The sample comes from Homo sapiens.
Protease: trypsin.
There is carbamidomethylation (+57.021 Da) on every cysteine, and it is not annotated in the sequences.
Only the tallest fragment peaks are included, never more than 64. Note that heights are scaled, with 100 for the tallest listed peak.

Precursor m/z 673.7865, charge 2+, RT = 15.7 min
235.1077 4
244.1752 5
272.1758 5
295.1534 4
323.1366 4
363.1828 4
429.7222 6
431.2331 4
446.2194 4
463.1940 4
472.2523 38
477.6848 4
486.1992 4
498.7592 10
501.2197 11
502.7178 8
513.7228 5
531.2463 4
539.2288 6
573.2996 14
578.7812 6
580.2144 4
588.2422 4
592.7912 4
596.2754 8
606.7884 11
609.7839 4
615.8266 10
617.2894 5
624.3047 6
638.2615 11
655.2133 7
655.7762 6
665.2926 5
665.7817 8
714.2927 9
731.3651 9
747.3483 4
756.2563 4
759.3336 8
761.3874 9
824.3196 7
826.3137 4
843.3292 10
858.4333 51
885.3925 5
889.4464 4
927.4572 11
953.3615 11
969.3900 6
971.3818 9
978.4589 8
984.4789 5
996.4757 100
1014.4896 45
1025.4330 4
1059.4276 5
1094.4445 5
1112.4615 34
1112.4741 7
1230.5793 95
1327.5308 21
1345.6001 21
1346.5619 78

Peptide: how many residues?
Residue count: 12.

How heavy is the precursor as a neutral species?
1345.558 Da, obtained as 2 × (m/z − 1.00728).

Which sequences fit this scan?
{"AYSS[Phospho]PSTTPEAR": 0.95}

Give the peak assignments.
472.25 y4, 573.30 y5, 761.39 y7, 858.43 y8, 429.72 y8²⁺, 1025.43 y9, 1112.46 y10, 638.26 y11²⁺, 235.11 b2, 927.46 y9-H3PO4, 1014.49 y10-H3PO4, 1094.44 y10-H2O, 655.21 b6-H2O, 756.26 b7-H2O, 1346.56 p

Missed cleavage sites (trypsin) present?
None present.